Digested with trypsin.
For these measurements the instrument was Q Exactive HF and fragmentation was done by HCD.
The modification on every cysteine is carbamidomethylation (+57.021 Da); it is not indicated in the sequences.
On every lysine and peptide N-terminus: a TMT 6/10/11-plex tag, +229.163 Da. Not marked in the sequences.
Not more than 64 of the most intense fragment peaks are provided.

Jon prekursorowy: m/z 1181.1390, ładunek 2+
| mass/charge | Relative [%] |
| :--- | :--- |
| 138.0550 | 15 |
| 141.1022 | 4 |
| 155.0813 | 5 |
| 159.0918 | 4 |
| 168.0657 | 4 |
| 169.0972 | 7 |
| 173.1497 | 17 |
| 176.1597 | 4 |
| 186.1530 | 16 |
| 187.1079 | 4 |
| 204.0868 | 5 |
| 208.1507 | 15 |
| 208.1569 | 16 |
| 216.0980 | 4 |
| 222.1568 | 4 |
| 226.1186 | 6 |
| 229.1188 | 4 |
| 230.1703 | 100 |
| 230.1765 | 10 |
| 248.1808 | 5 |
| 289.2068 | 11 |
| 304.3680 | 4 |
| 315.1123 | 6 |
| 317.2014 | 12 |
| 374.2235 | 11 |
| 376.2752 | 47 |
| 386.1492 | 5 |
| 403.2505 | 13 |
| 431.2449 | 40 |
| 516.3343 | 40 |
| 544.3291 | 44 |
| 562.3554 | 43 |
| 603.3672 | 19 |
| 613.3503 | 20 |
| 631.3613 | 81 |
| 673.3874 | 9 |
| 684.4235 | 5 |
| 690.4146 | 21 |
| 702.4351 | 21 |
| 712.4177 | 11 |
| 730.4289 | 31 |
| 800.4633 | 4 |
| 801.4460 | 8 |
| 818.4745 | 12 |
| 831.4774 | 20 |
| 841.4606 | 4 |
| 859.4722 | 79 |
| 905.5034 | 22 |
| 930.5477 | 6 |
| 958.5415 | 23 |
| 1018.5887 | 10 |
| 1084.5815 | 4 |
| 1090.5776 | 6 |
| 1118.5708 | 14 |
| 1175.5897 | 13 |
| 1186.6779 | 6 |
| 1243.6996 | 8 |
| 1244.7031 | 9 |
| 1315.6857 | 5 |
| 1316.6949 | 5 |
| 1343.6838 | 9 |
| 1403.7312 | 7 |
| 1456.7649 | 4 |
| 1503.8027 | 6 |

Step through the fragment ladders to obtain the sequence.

A precursor at m/z 1181.1390 with charge 2+ means a neutral mass of 2360.263 Da.

Take water plus a proton (19.018) as the start and read the y series from the C-terminus:
y1 376.2752: +357.2574 = K(+229.16)
y2 562.3554: +186.0802 = W
y3 690.4146: +128.0592 = Q
y4 818.4745: +128.0599 = Q
y5 905.5034: +87.0289 = S
y6 1018.5887: +113.0853 = L/I
y8 1186.6779: +168.0892 = possibly A + P (order not shown)
y9 1243.6996: +57.0217 = G
y10 1403.7312: +160.0316 = C(+57.02)
From the last y ion to the intact peptide (MH+): 957.54 = a gap of unknown composition

b-ion ladder, read starting at the N-terminus, from a single proton (1.007):
b1 317.2014: +316.1941 = S with the terminal +229.16
b2 374.2235: +57.0221 = G
b3 431.2449: +57.0214 = G
b4 544.3291: +113.0842 = L/I
b5 631.3613: +87.0322 = S
b6 730.4289: +99.0676 = V
b7 859.4722: +129.0433 = E
b8 958.5415: +99.0693 = V
b9 1118.5708: +160.0293 = C(+57.02)
b10 1175.5897: +57.0189 = G
b12 1343.6838: +168.0941 = possibly A + P (order not shown)
b13 1456.7649: +113.0811 = L/I

The steps fix SGGLSVEVCG[168.0941 Da]LSQQWK, where a mass stands for residues that they leave open. L = Leu or Ile.

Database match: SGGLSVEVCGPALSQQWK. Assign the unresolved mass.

- PA: calculated 168.090, observed 168.0941
The peptide's calculated mass is 2360.256 Da.

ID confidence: 0.99
Assignments:
- whole tag, 230.1703
- b5, 631.3613
- b7, 859.4722
- y1, 376.2752
- b4, 544.3291
- y2, 562.3554
- a4, 516.3343
- b3, 431.2449
- b6, 730.4289
- b8, 958.5415
- y5, 905.5034
- a6, 702.4351
- y3, 690.4146
- b5-H2O, 613.3503
- a7, 831.4774
- a5, 603.3672
- b9, 1118.5708
- a3, 403.2505
- b10, 1175.5897
- b1, 317.2014
- y4, 818.4745
- a1, 289.2068
- b6-H2O, 712.4177
- b2, 374.2235
- y6, 1018.5887
- y9 isotope, 1244.7031
- b12, 1343.6838
- y3-NH3, 673.3874
- y9, 1243.6996
- y4-NH3, 801.4460
- internal PA, 169.0972
- y10, 1403.7312
- y8, 1186.6779
- internal CGP, 315.1123
- a8, 930.5477
- a9, 1090.5776
- internal GPA, 226.1186
- internal CGPA, 386.1492
- internal GP, 155.0813
- a12 isotope, 1316.6949
- a12, 1315.6857
- internal SV, 187.1079
- b13, 1456.7649
- y4-H2O, 800.4633
- internal SQ, 216.0980
- internal VE, 229.1188
- b7-H2O, 841.4606
- imm W, 159.0918
- internal PA-CO, 141.1022